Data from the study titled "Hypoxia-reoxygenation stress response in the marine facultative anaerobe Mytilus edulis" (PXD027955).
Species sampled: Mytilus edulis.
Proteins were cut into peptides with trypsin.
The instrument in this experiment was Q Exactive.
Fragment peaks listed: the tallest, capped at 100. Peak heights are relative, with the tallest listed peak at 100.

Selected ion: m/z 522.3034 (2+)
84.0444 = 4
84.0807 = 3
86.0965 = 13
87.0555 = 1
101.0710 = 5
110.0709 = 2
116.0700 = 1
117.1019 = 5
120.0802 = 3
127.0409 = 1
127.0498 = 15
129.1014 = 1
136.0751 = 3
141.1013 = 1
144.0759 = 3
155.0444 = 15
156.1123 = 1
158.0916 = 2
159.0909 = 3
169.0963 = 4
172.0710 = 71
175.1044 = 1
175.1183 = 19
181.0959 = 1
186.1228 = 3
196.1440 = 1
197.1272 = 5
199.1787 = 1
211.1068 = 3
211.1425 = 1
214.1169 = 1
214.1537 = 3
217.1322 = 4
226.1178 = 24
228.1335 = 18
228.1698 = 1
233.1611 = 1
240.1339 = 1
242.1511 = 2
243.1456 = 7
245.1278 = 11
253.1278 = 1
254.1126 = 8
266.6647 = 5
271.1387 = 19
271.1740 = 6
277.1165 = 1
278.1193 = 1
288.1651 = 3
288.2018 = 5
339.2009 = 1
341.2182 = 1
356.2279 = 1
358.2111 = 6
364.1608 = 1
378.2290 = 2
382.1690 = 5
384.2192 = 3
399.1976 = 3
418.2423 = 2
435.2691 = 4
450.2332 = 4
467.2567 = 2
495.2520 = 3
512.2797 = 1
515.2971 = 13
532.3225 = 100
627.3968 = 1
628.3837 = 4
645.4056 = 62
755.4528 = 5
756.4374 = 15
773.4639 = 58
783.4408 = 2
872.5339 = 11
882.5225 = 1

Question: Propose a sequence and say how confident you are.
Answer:
#1 GNVQLPFIR (secure)

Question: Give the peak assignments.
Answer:
Q-NH3 immonium 84.0444
L/I immonium 86.0965
N immonium 87.0555
Q immonium 101.0710
F immonium 120.0802
a2 144.0759
b2-NH3 155.0444
y1-NH3 158.0916
b2 172.0710
y1 175.1183
NV-CO internal 186.1228
LP internal 211.1425
NV internal 214.1169
QL-CO internal 214.1537
PF-CO internal 217.1322
VQ internal 228.1335
QL internal 242.1511
a3 243.1456
PF internal 245.1278
b3-H2O 253.1278
b3-NH3 254.1126
y4 2+ 266.6647
b3 271.1387
y2-NH3 271.1740
y2 288.2018
QLP internal 339.2009
VQL internal 341.2182
LPF internal 358.2111
b4-NH3 382.1690
b4 399.1976
y3-NH3 418.2423
y3 435.2691
b5-NH3 495.2520
b5 512.2797
y4-NH3 515.2971
y4 532.3225
y5-NH3 628.3837
y5 645.4056
y6-NH3 756.4374
y6 773.4639
y7 872.5339

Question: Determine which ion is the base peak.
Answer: m/z: 532.3225 | Ion: y4 | Description: the last 4 residues (PFIR), charge 1+

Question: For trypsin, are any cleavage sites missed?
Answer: Missed cleavages: none.

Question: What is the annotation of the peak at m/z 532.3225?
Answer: The annotation at m/z 532.3225 is y4, which stands for the last 4 residues (PFIR), charge 1+.